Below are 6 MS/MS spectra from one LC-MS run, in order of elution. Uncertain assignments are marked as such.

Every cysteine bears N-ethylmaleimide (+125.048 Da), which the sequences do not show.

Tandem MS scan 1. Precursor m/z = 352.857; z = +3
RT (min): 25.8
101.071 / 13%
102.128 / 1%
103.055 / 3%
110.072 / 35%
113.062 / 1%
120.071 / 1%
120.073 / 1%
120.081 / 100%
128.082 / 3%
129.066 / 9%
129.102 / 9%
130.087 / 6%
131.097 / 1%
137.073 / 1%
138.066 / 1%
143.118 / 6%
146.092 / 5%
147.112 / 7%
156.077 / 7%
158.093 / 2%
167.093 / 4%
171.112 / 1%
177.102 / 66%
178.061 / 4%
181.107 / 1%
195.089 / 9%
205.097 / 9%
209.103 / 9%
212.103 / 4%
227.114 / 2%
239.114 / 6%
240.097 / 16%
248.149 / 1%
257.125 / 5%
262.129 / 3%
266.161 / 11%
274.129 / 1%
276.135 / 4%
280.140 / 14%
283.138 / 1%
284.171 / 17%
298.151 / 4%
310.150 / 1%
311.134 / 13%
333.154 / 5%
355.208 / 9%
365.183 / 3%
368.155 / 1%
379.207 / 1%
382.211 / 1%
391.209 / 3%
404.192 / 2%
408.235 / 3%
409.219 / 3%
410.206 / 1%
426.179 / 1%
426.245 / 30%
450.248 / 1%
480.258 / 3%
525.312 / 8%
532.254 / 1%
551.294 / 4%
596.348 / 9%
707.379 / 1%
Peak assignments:
ion	m/z
y1	147.112
y2	284.171
y3	355.208
y4	426.245
y5	525.312
y6	596.348
b2	205.097
b3	333.154
b5	532.254
y1-H2O	129.102
y1-NH3	130.087
y2-H2O	266.161
y4-H2O	408.235
y4-NH3	409.219
y7-NH3	707.379
a2	177.102
int. AV-CO	143.118
int. AV	171.112
int. AH-CO	181.107
int. AH	209.103
int. QQ	257.125
int. FQ	276.135
int. AAH	280.140
int. VAAH	379.207
int. FQQ	404.192
Q immonium	101.071
H immonium	110.072
F immonium	120.081
Peptide: GFQQAVAAHK
How sure: almost certain, 99%
Competing matches: none found

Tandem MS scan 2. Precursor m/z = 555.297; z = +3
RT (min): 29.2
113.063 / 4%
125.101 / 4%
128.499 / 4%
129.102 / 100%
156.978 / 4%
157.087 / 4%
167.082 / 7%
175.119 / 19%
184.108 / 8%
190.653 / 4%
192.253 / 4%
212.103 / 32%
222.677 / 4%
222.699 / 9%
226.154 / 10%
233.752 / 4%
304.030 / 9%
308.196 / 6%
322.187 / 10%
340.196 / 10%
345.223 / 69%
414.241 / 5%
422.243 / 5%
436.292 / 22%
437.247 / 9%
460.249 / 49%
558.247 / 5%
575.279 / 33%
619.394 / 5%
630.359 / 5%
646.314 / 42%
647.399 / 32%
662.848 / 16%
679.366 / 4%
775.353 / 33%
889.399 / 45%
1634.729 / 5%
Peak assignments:
ion	m/z
y1	175.119
y3	345.223
y4	460.249
y5	575.279
y6	646.314
y7	775.353
y8	889.399
y12 2+	662.848
b2	226.154
b3	340.196
b4	437.247
y5-NH3	558.247
b3-H2O	322.187
b6-NH3	630.359
int. PN-CO	184.108
int. PN	212.103
int. PPI	308.196
int. PPIK	436.292
Peptide: KPNPPIKNEADN(deam)GLR
How sure: almost certain, 99%
Competing matches: none found

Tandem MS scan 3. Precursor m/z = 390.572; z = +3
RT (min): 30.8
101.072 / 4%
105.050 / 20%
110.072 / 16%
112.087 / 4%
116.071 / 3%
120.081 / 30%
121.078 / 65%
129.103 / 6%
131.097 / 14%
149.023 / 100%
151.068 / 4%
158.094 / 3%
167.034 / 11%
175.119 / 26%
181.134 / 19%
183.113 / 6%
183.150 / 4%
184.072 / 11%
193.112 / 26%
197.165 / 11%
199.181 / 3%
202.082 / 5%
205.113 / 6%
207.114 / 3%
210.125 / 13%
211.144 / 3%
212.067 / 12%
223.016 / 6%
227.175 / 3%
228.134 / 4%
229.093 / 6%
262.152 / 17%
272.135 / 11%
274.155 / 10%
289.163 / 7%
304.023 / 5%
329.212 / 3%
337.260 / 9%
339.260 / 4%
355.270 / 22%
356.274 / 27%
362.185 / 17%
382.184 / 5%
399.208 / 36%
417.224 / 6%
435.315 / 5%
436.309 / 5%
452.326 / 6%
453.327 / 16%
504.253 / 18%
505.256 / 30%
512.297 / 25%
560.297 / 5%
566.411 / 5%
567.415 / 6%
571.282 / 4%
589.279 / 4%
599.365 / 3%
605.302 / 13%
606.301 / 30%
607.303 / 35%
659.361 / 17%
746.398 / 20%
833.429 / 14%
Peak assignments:
ion	m/z
y1	175.119
y2	289.163
y3	417.224
y4	504.253
y5	605.302
b3	355.270
b4	452.326
y1-NH3	158.094
y2-NH3	272.135
y3-H2O	399.208
y9-H2O 2+	512.297
b3-H2O	337.260
Q immonium	101.072
R-NH3 immonium	112.087
Peptide: KLIPITSQNR
How sure: almost certain, 99%
Competing matches: none found

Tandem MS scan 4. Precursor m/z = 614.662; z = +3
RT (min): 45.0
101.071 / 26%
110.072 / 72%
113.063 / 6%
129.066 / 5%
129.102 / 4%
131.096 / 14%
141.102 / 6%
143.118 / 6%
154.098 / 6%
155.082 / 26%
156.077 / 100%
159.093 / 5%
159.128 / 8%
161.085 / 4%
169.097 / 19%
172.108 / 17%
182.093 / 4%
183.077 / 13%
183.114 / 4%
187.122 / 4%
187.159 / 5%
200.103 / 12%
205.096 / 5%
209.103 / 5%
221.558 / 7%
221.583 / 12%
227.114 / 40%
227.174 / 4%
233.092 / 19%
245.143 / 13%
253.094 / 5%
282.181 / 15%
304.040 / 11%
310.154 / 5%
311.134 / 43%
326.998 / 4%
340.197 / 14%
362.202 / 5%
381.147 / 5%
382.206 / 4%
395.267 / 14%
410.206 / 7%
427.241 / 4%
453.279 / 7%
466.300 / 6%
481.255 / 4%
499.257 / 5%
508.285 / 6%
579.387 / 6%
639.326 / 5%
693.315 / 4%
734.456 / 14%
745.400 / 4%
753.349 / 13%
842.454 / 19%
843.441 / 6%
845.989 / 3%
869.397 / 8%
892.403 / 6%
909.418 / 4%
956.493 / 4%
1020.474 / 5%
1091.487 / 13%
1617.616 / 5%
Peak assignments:
ion	m/z
y1	156.077
y2	227.114
y3	340.197
y4	453.279
y7	734.456
b2	200.103
b8	909.418
y2-H2O	209.103
b2-H2O	182.093
b2-NH3	183.077
b3-H2O	310.154
b3-NH3	311.134
b4-NH3	410.206
b5-H2O	508.285
b6-H2O	639.326
b8-NH3	892.403
b10-NH3	1091.487
a1	101.071
a2	172.108
int. AP-CO	141.102
int. AP	169.097
int. LI	227.174
int. HD	253.094
int. PAL	282.181
int. PALI	395.267
int. PALIIA	579.387
H immonium	110.072
Peptide: QAQVVMHDQAPALIIAH
How sure: highly likely, 90%
Competing matches: none found

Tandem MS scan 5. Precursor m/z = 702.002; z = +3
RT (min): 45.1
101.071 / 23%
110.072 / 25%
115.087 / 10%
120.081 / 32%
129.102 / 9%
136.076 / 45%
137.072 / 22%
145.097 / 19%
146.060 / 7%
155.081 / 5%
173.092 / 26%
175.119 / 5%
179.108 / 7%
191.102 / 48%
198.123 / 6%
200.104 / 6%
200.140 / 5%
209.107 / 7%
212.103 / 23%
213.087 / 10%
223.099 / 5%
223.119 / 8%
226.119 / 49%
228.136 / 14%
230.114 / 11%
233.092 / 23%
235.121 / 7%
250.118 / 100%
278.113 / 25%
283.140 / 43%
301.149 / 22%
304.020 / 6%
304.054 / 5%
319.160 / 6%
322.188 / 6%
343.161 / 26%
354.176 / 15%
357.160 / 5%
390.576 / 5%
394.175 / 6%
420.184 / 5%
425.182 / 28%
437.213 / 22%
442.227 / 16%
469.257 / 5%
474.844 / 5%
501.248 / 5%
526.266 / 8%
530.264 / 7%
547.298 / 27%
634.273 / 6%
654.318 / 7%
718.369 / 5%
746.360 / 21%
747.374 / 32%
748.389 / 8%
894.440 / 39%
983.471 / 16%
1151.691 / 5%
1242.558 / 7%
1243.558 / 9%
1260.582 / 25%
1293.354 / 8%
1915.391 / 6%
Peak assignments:
ion	m/z
y2	191.102
y3	319.160
b2	278.113
b3	425.182
b6	746.360
b11	1260.582
y2-H2O	173.092
y3-H2O	301.149
b11-NH3	1243.558
a2	250.118
a6	718.369
int. PQ-CO	198.123
int. AQ	200.104
int. QT-H2O	212.103
int. PQ	226.119
int. QT	230.114
int. HP	235.121
int. PQG	283.140
int. LAH	322.188
int. APQG	354.176
int. PMQ	357.160
int. FLAH	469.257
Q immonium	101.071
H immonium	110.072
F immonium	120.081
Y immonium	136.076
Peptide: NYFLAHPMQSAPQGATAQTA
How sure: highly likely, 90%
Competing matches: none found

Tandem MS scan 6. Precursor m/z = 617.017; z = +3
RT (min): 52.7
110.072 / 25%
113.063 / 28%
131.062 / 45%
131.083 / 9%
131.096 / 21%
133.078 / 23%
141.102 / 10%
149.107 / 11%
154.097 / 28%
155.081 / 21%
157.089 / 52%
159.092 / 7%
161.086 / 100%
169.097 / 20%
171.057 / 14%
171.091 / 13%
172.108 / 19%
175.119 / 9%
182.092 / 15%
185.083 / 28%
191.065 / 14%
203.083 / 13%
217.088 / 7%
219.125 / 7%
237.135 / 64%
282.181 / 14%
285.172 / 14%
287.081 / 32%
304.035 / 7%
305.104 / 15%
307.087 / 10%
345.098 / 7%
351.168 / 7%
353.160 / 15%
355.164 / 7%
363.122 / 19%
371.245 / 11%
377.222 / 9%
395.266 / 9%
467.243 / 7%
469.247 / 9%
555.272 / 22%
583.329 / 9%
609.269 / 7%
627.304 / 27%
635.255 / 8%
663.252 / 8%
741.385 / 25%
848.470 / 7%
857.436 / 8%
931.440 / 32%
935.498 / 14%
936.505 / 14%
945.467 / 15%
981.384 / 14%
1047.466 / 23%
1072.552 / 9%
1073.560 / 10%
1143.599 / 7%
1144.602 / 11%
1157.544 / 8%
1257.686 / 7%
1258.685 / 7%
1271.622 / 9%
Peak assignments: -
Peptide: no confident match

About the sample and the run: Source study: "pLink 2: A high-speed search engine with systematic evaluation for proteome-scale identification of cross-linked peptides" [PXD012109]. Sample origin: Escherichia coli. Benchmarking study for the cross-linked peptide search engine pLink 2 using 15N metabolically labeled datasets. This run belongs to the E. coli disulfide (SS) dataset: periplasmic proteins from unlabeled and 15N-labeled E. coli cells mixed 1:1, used to evaluate identification precision of native disulfide cross-links. Experimental condition: material: periplasmic proteins; medium: M9 medium; mixed: unlabeled and 15N-labeled cells; fraction: 7. The proteins were cleaved with trypsin. Acquisition: HCD on Q Exactive.